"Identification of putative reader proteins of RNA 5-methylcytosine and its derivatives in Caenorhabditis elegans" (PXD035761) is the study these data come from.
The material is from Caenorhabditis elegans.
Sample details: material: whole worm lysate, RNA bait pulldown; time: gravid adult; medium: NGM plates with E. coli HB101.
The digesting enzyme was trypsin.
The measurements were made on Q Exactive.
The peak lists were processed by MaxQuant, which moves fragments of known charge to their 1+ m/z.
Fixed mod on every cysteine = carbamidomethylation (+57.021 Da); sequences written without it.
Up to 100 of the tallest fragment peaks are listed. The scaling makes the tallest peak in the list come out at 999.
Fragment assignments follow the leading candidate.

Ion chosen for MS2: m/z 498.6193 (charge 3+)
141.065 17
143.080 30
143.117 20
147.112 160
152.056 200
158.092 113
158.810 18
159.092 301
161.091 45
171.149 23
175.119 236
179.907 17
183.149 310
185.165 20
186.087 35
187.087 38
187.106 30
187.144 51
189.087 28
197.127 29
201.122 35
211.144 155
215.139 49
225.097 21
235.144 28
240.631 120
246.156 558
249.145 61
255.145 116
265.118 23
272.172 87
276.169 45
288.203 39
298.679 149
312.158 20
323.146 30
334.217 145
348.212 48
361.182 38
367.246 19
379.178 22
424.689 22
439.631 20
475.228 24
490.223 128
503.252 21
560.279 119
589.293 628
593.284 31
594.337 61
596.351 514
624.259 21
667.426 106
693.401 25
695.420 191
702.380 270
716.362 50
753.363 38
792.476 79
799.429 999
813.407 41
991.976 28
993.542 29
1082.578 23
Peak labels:
m/z 175.119: y1 +R
m/z 246.156: y2 +A
m/z 361.182: y3 +D
m/z 490.223: y4 +E
m/z 589.293: y5 +V
m/z 702.380: y6 +I
m/z 799.429: y7 +P
m/z 249.145: b4^2
m/z 596.351: b5 +V
m/z 298.679: b5^2
m/z 695.420: b6 +V
m/z 348.212: b6^2
m/z 792.476: b7 +P
m/z 158.092: y1-NH3
m/z 240.631: b4-NH3^2
m/z 667.426: a6
m/z 183.149: internal-PI-CO
m/z 197.127: internal-VP
m/z 211.144: internal-PI
m/z 312.158: internal-PN(deam)V
Likeliest peptide: KRPN(deam)VVPIVEDAR
Probability correct: 0.85
Modified residues: deamidation on N4
Molecular formula: C65H112N20O20
Precursor mass error: -0.1 ppm
Backbone bonds with an ion: 9 of 12
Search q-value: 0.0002
Protein match: rRNA 2'-O-methyltransferase fibrillarin (fib-1, Q22053)
Observed mass: 1492.836 Da
Stretches of unproven order: K1-N4